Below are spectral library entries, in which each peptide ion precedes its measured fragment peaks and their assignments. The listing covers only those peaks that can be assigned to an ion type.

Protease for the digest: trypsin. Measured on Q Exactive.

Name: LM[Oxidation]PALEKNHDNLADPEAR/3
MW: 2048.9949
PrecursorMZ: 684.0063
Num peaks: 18
175.119 11 y1
197.128 6 b2-CH4SO
246.156 31 y2
261.127 10 b2
282.182 7 PAL internal
411.225 6 PALE internal
455.224 5 y4-NH3
472.252 100 y4
569.264 3 y10++
587.273 4 y5
658.315 6 y6
771.394 3 y7
811.395 3 y14++
885.442 9 y8
895.441 7 y16++
1000.466 6 y9
1137.523 5 y10
1251.564 4 y11
Match probability: 99%

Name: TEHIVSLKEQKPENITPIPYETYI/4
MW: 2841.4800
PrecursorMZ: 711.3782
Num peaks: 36
132.102 5 y1
136.076 100 Y immonium
183.149 11 PI-CO internal
201.124 4 SL internal
203.103 4 a2
211.144 5 PI internal
213.087 6 b2-H2O
223.155 5 HI-CO internal
227.102 3 PE internal
231.097 4 b2
233.128 42 PY-CO internal
237.123 31 TY-CO internal
251.150 8 HI internal
261.123 32 PY internal
265.118 10 TY internal
293.113 4 YE internal
295.165 16 y2
341.146 7 PEN internal
350.144 4 b3-H2O
368.156 35 b3
390.166 21 PYE internal
426.236 3 NITP internal
453.246 5 a4
454.232 4 PENI internal
481.240 21 b4
491.212 6 PYET internal
580.310 13 b5
616.667 3 b16+++
649.017 8 b17+++
667.342 6 b6
762.416 5 b7-H2O
780.428 4 b7
915.501 3 b16-H2O++
924.503 5 b16++
1029.569 5 b18++
1165.615 3 b10
Match probability: 99%

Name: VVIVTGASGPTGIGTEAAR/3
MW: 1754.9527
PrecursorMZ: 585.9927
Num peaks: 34
143.118 32 GI-CO internal
155.081 8 GP internal
159.076 16 TG internal
171.113 22 GI internal
171.149 63 a2
173.129 7 VT-CO internal
175.119 28 y1
183.113 7 VT-H2O internal
185.165 26 VI-CO internal
199.144 72 b2
201.123 32 VT internal
212.103 8 TGA-H2O internal
213.160 17 VI internal
216.098 7 GAS internal
228.134 6 GIG internal
230.112 9 TGA internal
240.134 10 VTG-H2O internal
258.145 7 VTG internal
312.228 26 b3
317.193 23 y3
329.182 10 VTGA internal
446.235 12 y4
547.284 17 y5
569.361 7 b6
604.305 100 y6
717.388 16 y7
756.397 6 y8-H2O
774.410 32 y8
875.461 15 y9
954.498 6 y10-H2O
972.509 11 y10
1011.521 6 y11-H2O
1029.524 8 y11
1116.564 7 y12
Match probability: 99%

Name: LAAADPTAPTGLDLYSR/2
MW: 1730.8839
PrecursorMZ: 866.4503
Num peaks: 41
136.076 6 Y immonium
143.082 20 AA internal
157.134 30 a2
169.097 5 AP internal
171.113 10 GL internal
175.119 10 y1
181.097 22 PT-H2O internal
185.128 70 b2
199.108 13 PT internal
201.124 5 LD-CO internal
213.087 5 DP internal
214.119 8 AAA internal
229.118 4 LD internal
252.134 22 PTA-H2O internal
256.165 49 b3
258.108 30 AAD internal
262.151 6 y2
270.144 11 PTA internal
296.123 9 DPT-H2O internal
299.207 7 a4
314.134 4 DPT internal
327.203 8 b4
329.145 18 AAAD internal
371.193 9 TAPT internal
414.236 4 a5
425.214 8 y3
442.230 11 b5
484.242 7 PTGLD internal
511.270 11 y9++
538.299 49 y4
640.329 4 b7
653.326 9 y5
823.431 11 y7
924.478 9 y8
1003.520 8 y9-H2O
1021.531 100 y9
1092.569 20 y10
1193.616 13 y11
1272.658 9 y12-H2O
1290.670 86 y12
1405.700 6 y13
Match probability: 99%

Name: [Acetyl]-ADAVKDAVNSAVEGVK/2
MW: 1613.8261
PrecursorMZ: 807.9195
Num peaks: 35
129.102 42 y1-H2O
130.086 12 y1-NH3
147.113 19 y1
157.097 4 GV internal
187.072 6 DA internal
201.123 8 VE-CO internal
228.171 6 y2-H2O
229.082 33 b2
229.119 7 VE internal
244.130 5 KD internal
246.181 3 y2
272.124 36 a3
286.139 8 DAV internal
300.119 100 b3
300.156 15 AVE internal
372.187 5 AVNS internal
399.188 13 b4
414.235 15 y4-H2O
432.245 16 y4
498.243 7 b10-H2O++
507.250 4 b10++
531.317 7 y5
533.758 3 b11-H2O++
602.352 5 y6
608.830 8 y12++
642.309 9 b6
689.382 7 y7
713.346 4 b7
785.415 5 y8-H2O
803.425 13 y8
902.494 9 y9
973.533 12 y10
1070.542 5 y11-H2O
1088.558 24 y11
1216.652 16 y12
Match probability: 99%